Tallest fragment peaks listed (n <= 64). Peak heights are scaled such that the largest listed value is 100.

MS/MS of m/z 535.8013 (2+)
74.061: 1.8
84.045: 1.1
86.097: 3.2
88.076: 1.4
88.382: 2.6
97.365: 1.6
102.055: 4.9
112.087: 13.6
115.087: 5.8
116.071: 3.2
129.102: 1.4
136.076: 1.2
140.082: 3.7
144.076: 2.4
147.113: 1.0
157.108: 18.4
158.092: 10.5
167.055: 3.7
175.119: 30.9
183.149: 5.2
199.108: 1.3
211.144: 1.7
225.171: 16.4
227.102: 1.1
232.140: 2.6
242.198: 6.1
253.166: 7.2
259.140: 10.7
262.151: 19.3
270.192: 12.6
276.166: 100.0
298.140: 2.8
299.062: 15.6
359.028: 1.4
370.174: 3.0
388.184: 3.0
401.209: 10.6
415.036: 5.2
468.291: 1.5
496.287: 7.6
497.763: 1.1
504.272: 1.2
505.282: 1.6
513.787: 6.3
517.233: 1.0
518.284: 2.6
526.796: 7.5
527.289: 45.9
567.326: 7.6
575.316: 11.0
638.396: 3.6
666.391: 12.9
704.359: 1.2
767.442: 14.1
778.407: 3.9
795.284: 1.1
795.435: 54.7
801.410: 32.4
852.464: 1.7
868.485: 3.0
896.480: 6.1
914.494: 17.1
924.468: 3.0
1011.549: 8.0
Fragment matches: 175.119 y1 +R, 276.166 y2 +T, 504.272 y4 +VE, 575.316 y5 +A, 704.359 y6 +E, 801.410 y7 +P, 401.209 y7++, 914.494 y8 +L, 270.192 b2 +RL, 496.287 b4 +PE, 567.326 b5 +A, 666.391 b6 +V, 795.435 b7 +E, 896.480 b8 +T, 157.108 y1-H2O, 158.092 y1-NH3, 259.140 y2-NH3, 388.184 y3-NH3, 253.166 b2-NH3, 778.407 b7-NH3, 242.198 a2, 468.291 a4, 638.396 a6, 767.442 a7, 868.485 a8, 526.796 precursor-H2O++, 527.289 precursor-NH3++, 183.149 internal LP-CO, 199.108 internal PE-CO, 211.144 internal LP, 227.102 internal PE, 298.140 internal PEA, 74.061 Imm-T, 84.045 Imm-E-H2O, 86.097 Imm-L/I, 102.055 Imm-E, 112.087 Imm-R-NH3
Top candidate: RLPEAVETR (confidence 99%)
Mass error: +0.0 ppm | Explained intensity: 80% | Backbone bonds with an ion: 8 of 8 | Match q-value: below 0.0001 | Protein: Glyoxylate reductase (Pden_1941, A1B3E0) | Position in protein: 21-29 | Protein's organism: Paracoccus denitrificans | Residues whose order the peaks leave open: none

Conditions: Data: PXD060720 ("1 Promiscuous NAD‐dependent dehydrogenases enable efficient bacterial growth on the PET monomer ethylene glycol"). The biological material was derived from Paracoccus denitrificans SD1. The proteins had been digested by trypsin. The spectra come from Orbitrap Exploris 480, and fragmentation was by HCD.